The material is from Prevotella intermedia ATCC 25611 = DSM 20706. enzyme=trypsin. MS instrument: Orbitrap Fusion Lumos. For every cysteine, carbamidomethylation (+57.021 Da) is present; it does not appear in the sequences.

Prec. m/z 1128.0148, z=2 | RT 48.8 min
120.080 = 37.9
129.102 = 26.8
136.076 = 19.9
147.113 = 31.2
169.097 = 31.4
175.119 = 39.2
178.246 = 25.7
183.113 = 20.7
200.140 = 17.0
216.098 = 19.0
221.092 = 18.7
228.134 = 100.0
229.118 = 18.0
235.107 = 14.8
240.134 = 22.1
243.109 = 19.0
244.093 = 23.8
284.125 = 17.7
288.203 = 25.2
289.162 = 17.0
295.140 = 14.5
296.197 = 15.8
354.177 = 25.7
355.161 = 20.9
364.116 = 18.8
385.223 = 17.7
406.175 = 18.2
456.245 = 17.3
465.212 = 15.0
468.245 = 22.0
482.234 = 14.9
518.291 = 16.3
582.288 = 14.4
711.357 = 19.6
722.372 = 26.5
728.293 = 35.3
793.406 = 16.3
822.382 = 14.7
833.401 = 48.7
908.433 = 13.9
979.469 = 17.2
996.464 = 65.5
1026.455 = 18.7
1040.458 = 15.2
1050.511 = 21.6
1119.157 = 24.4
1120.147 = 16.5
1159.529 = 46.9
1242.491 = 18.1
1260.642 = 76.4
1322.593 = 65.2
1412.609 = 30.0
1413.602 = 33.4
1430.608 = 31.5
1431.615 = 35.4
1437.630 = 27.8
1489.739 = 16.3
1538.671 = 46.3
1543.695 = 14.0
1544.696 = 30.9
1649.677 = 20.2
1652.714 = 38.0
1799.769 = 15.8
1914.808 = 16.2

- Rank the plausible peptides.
  LNIDFNTDYYYGEETELR
Match probability: 0.99

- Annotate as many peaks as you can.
  * 228.134 = b(2)
* 996.464 = y(8)
* 1322.593 = y(10)
* 833.401 = y(7)
* 1159.529 = y(9)
* 1538.671 = y(12)
* 175.119 = y(1)
* 1652.714 = y(13)
* 120.080 = imm F
* 1437.630 = y(11)
* 288.203 = y(2)
* 136.076 = imm Y
* 456.245 = b(4)
* 200.140 = a(2)
* 518.291 = y(4)
* 1914.808 = y(15)
* 1799.769 = y(14)